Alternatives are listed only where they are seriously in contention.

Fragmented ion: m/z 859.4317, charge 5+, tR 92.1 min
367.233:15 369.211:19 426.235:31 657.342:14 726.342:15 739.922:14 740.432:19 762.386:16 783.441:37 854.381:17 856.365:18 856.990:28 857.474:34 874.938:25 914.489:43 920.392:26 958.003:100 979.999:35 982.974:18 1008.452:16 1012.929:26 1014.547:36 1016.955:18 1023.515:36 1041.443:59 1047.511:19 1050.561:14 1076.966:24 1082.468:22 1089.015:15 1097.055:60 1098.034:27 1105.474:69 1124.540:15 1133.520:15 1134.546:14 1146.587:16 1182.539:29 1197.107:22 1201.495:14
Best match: VLLEKEETSHVEEPQSEETAISDFSTGENVRPLALPVGR
Probability correct: 90%
Lower-ranked matches: none found
Calculated mass: 4292.1448 Da | Intensity explained: 39% | Bonds covered: 11 of 38 | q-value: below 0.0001 | Precursor neutral mass: 4292.122 Da | Residues the ladder does not order: V1-E13, P14-Q15, S16-E17, T26-R39
Peak labels: {"367.233": "int. LPVG", "739.922": "y14 2+", "762.386": "b13 2+", "783.441": "y15 2+", "856.990": "y16 2+", "874.938": "b15 2+", "914.489": "y17 2+", "958.003": "y18 2+", "982.974": "b17 2+", "1014.547": "y19 2+", "1047.511": "b18 2+", "1089.015": "b19-H2O 2+", "1098.034": "b19 2+", "1124.540": "b20-H2O 2+", "1133.520": "b20 2+"}

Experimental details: The sample was sourced from Cricetulus griseus. Experimental condition: strain: CHO-K1 (monoclonal antibody producing); material: cells; medium: SFM-II; treatment: 37 °C (no shift). Enzymatic digestion was performed using trypsin. Measured on Orbitrap Eclipse (HCD).